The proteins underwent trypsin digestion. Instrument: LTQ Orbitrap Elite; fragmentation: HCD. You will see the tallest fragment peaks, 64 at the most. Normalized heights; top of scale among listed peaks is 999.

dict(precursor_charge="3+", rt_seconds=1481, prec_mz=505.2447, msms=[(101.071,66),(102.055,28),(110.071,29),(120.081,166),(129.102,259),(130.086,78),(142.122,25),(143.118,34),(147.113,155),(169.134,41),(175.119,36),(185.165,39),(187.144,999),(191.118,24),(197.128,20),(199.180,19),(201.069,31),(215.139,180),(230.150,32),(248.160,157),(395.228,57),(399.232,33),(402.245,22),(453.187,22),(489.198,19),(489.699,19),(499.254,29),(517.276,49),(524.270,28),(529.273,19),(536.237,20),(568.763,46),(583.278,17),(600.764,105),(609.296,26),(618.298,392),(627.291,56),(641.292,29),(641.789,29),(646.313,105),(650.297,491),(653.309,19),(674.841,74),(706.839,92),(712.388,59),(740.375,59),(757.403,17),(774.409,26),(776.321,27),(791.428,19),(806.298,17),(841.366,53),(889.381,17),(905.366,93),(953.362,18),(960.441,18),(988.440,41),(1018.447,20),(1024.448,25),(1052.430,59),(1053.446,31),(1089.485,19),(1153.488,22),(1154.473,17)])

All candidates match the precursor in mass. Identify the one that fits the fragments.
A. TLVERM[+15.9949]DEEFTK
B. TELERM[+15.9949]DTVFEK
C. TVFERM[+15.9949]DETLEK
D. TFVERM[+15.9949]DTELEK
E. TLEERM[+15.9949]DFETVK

A

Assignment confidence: 99%
Assignments: immonium E 102.055 | immonium F 120.081 | y1-18 129.102 | y1-17 130.086 | y1 147.113 | a2 187.144 | b2-18 197.128 | b2 215.139 | y2-18 230.150 | y2 248.160 | y3 395.228 | y4 524.270 | y8(2+) 536.237 | y9-64(2+) 568.763 | y9(2+) 600.764 | y10-64(2+) 618.298 | y10-18(2+) 641.292 | y10-17(2+) 641.789 | y10(2+) 650.297 | y5 653.309 | y11-64(2+) 674.841 | y11(2+) 706.839